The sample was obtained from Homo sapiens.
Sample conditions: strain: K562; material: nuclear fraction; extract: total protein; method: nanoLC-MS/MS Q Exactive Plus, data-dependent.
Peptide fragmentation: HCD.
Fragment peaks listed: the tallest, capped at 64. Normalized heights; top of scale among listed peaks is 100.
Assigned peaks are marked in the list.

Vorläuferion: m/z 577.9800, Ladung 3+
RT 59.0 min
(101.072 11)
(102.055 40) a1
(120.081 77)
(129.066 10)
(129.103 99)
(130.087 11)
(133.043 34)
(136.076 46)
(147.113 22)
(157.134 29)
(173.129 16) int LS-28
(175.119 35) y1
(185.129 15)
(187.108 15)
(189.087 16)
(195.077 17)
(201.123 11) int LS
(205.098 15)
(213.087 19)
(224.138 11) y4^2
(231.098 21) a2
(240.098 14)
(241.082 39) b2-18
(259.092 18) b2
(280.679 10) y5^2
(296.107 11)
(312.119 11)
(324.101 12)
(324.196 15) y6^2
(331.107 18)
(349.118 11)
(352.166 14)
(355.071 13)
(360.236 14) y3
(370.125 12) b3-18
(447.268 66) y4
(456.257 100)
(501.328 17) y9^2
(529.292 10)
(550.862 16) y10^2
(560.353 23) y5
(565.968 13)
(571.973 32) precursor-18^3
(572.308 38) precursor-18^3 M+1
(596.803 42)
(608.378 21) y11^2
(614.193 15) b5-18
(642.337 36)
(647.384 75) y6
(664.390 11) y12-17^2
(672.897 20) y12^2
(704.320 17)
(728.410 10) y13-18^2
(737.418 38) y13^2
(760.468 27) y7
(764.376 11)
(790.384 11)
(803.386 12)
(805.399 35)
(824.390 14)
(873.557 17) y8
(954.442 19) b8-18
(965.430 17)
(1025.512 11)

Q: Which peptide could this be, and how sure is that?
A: EEEEDVKLLSISGKR [90%]